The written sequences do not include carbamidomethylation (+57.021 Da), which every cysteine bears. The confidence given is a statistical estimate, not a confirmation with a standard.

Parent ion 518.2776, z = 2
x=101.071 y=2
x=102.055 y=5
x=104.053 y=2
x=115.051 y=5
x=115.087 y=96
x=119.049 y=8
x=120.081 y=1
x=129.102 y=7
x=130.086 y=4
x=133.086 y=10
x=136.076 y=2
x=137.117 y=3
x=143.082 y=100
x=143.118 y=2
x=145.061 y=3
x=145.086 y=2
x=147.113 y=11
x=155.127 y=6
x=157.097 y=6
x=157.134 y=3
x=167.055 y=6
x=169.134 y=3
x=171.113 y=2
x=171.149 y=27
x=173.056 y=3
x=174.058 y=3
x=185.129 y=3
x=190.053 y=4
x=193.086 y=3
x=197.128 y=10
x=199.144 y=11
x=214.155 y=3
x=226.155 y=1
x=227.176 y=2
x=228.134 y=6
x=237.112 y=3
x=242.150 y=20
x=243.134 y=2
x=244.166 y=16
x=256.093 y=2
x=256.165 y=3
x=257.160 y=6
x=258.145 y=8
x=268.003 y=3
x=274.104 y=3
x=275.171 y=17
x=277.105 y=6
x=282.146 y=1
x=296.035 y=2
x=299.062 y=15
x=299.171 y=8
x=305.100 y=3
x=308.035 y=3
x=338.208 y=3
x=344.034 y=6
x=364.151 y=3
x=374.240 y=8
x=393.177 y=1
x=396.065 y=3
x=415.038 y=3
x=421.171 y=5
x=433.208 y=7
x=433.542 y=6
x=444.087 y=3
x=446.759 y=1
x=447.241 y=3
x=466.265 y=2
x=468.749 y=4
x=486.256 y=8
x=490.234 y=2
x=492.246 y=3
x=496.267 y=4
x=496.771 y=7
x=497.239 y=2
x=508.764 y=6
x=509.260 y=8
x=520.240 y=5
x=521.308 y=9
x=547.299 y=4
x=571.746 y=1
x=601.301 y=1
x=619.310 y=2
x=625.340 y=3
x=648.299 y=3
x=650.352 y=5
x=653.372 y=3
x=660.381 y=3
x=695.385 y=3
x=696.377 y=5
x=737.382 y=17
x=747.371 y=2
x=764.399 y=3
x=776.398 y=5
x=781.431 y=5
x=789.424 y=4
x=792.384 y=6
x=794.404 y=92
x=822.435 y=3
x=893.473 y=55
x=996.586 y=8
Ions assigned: 147.113 is y1 +K | 275.171 is y2 +Q | 374.240 is y3 +V | 521.308 is y4 +F | 650.352 is y5 +E | 737.382 is y6 +S | 794.404 is y7 +G | 893.473 is y8 +V | 447.241 is y8++ | 143.082 is b1 +(+43.01)-V | 242.150 is b2 +V | 299.171 is b3 +G | 129.102 is y1-H2O | 130.086 is y1-NH3 | 257.160 is y2-H2O | 258.145 is y2-NH3 | 776.398 is y7-H2O | 497.239 is b5-H2O | 115.087 is a1 | 214.155 is a2 | 145.061 is int GS | 157.097 is int VG | 228.134 is int VQ | 256.093 is int GSE-H2O | 274.104 is int GSE | 364.151 is int SEF | 421.171 is int GSEF | 101.071 is Imm-Q | 102.055 is Imm-E | 120.081 is Imm-F
Rank 1: (+43.01)-VVGSEFVQK, probability 99%
Modified residues: carbamylation on the N-terminus
Elemental formula: C46H74N12O15
Theoretical neutral mass: 1034.5397 Da
Error: +1.0 ppm
Source protein: 26S proteasome regulatory subunit 6B (PSMC4, P43686)
Protein positions: 230-238
Taxon: Homo sapiens
Order not shown by the fragments: none

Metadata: The sample was taken from Homo sapiens. Experimental condition: material: cells; strain: 143B.TK- and its rho0 derivative (mixed); method: SILAC labelling, Q Exactive; silac mix: rho0 cells versus parental 143B.TK- cells. The protease here was trypsin. Acquired with HCD fragmentation.